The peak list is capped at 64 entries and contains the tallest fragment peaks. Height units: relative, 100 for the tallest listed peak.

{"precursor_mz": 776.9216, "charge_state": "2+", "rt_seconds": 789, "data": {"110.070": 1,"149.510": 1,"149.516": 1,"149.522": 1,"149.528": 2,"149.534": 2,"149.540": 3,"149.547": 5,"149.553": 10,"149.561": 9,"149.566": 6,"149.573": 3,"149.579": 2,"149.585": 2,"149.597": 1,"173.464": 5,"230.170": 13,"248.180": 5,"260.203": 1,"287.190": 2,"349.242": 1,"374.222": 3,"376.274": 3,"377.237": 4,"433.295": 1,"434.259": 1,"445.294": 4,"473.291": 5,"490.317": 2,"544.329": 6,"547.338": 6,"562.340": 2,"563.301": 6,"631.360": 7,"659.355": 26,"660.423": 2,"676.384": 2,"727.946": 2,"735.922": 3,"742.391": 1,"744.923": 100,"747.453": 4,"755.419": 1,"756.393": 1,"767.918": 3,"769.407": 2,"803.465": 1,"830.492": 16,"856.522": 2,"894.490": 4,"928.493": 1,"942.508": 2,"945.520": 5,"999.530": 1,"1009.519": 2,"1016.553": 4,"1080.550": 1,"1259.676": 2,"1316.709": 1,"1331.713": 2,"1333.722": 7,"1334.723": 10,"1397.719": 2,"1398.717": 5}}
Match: (tmt)-GSVAN(deam)M(ox)SLGGGK(tmt)
Confidence: firm, 99%
Chemical formula: C59[13C]8H115N15[15N]2O22S
Theoretical neutral mass: 1551.8332 Da
Precursor error: -3.0 ppm
Explained intensity: 65%
Bonds covered: 11 of 11
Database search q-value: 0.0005
Protein match: Serine-type endopeptidase-like protein (CTHT_0008160, G0RZZ4)
Location: 289-300
Species: Chaetomium thermophilum
Measured neutral mass: 1551.829 Da
Peak annotations: 230.170 intact tag; 287.190 b1; 374.222 b2; 376.274 y1; 433.295 y2; 445.294 a3; 473.291 b3; 490.317 y3; 544.329 b4; 547.338 y4; 631.360 a5; 659.355 b5; 660.423 y5; 742.391 b6-CH4SO; 744.923 parent-CH4SO^2; 747.453 y6; 767.918 parent-H2O^2; 830.492 y7-CH4SO; 894.490 y7; 942.508 b8-CH4SO; 945.520 y8-CH4SO; 999.530 b9-CH4SO; 1009.519 y8; 1016.553 y9-CH4SO; 1080.550 y9

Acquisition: The sample comes from Thermochaetoides thermophila. Sample details: strain: CGMCC 3.17990; material: mycelium; medium: CCM medium; time: 3 days growth; temperature: 30, 50 and 55 °C mixed in one TMT set; fraction: 5. The digesting enzyme was trypsin. Fragmentation was carried out by HCD, with Q Exactive Plus as the instrument.